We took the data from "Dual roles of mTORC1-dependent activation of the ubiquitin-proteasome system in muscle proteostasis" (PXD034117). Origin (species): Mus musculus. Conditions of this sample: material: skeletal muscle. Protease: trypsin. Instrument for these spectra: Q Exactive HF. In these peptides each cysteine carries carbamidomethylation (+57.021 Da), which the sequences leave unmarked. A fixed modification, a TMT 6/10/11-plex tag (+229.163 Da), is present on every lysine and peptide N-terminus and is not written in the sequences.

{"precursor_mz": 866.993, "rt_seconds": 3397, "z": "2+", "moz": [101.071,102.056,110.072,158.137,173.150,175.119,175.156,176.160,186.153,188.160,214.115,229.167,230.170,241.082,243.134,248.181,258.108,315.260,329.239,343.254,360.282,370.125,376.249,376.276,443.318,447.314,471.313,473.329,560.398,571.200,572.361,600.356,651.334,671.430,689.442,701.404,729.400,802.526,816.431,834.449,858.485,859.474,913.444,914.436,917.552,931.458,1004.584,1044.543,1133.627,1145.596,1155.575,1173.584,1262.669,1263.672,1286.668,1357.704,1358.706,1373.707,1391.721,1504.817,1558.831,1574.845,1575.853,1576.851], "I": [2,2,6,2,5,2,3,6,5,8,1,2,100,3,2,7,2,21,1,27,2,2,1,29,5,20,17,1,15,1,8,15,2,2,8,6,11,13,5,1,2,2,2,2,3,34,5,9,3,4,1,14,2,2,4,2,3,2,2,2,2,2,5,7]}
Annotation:
ion	m/z
y1	376.276
y2	447.314
y3	560.398
y4	689.442
y5	802.526
y6	917.552
y7	1004.584
y8	1133.627
y9	1262.669
b1	343.254
b2	471.313
b3	600.356
b4	729.400
b5	816.431
b6	931.458
b7	1044.543
b8	1173.584
b9	1286.668
b10	1357.704
y4-H2O	671.430
y10-NH3	1373.707
b6-H2O	913.444
b6-NH3	914.436
b8-H2O	1155.575
a1	315.260
a2	443.318
a3	572.361
a4	701.404
a8	1145.596
parent-NH3^2	858.485
int. LE	243.134
int. QE	258.108
imm(Q)	101.071
imm(E)	102.056
tag ion	230.170
y9 isotope	1263.672
b10 isotope	1358.706
Likeliest peptide: LQEESDLELAK (prob. 99%)
Modifications: only the fixed ones; Elemental formula: C70[13C]8H131N15[15N]2O26; Monoisotopic mass: 1731.9660 Da; Cleavages seen: 10 of 10; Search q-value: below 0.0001; Neutral mass: 1731.971 Da